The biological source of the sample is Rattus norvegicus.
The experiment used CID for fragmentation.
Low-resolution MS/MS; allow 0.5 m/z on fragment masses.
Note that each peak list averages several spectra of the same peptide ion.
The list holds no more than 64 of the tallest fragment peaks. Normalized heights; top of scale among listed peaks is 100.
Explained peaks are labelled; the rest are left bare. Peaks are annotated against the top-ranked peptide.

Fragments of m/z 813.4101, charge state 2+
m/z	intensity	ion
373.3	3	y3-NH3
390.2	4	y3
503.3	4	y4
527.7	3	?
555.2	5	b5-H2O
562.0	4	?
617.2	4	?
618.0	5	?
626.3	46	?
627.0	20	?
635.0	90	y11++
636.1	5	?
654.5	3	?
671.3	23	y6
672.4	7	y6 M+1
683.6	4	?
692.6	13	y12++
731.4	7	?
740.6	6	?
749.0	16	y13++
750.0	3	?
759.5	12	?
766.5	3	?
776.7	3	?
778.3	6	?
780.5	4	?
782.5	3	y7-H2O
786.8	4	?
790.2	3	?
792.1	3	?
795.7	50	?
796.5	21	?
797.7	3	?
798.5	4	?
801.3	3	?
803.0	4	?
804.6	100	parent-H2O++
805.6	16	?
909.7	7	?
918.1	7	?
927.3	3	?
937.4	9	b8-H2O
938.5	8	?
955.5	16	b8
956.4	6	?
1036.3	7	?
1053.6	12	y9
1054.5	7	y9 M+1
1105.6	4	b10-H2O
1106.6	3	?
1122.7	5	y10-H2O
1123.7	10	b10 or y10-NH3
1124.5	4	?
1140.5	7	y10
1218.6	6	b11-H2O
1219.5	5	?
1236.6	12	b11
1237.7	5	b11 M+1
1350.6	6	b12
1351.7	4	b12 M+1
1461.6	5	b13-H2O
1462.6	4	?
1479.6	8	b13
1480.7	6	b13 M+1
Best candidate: ELDQSPREPALNEK
Match confidence: 0.99
Monoisotopic mass: 1624.8057 Da
Explained intensity: 56%
Protein: Na(+)/H(+) exchange regulatory cofactor NHE-RF3 (Pdzk1, Q9JJ40)
Protein positions: 104-117
Protein's organism: Rattus norvegicus
Order not shown by the fragments: P6-E8, P9-A10